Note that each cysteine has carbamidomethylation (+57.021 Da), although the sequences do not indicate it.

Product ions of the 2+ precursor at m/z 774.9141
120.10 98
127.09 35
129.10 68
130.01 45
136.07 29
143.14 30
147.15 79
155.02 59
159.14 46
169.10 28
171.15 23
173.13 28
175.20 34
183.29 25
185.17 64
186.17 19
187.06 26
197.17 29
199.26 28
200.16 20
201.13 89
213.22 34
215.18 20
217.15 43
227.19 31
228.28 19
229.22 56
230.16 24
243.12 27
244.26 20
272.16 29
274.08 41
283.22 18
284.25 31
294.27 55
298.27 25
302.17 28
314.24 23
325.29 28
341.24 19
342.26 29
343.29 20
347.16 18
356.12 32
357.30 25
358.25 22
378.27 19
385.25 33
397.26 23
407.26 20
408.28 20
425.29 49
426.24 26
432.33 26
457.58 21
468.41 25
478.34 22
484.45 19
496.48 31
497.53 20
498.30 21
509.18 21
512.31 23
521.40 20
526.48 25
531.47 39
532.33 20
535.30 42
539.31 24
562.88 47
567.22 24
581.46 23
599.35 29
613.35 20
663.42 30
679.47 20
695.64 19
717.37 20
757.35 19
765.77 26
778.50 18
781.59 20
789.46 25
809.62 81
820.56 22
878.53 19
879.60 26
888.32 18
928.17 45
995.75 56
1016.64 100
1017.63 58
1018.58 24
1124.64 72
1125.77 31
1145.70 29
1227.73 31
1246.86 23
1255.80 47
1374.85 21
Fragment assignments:
120.10 → imm. F
129.10 → y1-H2O
147.15 → y1
159.14 → imm. W
294.27 → y2
407.26 → y3-H2O
425.29 → y3
484.45 → a4
512.31 → b4
562.88 → b9++
581.46 → b5-H2O
599.35 → b5
679.47 → b6-NH3
781.59 → a7
809.62 → b7
995.75 → b8
1124.64 → b9
1125.77 → b9 isotope
1255.80 → b10
1374.85 → a11
Candidate: LRELSPLWEMFK (98%)
PTMs: none; Elemental formula: C73H113N17O18S; Explained intensity: 28%; Bond coverage: 7 of 11; Source protein: Cysteine desulfurase IscS (iscS, P57657); Location: 380-391; Precursor neutral mass: 1547.814 Da; Order taken from the database: L1-L4, P6-L7

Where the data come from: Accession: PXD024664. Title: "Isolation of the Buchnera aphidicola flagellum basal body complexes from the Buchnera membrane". The analysed material came from Buchnera aphidicola str. APS (Acyrthosiphon pisum). Tests a procedure to isolate flagellum basal body complexes from the membrane of the aphid endosymbiont Buchnera aphidicola. Samples were taken at five successive purification steps (lysate, pH 10, first spin, third spin, final pellet) and analysed by proteomics to follow the enrichment of flagellum-related proteins. The sample: strain: APS (symbiont of Acyrthosiphon pisum); material: Buchnera cells isolated from pea aphids; host: Acyrthosiphon pisum line LSR1, 4th instar. Peptides were produced with trypsin as the protease. Source instrument: Orbitrap Fusion. Expect fragment mass errors of up to 0.5 m/z.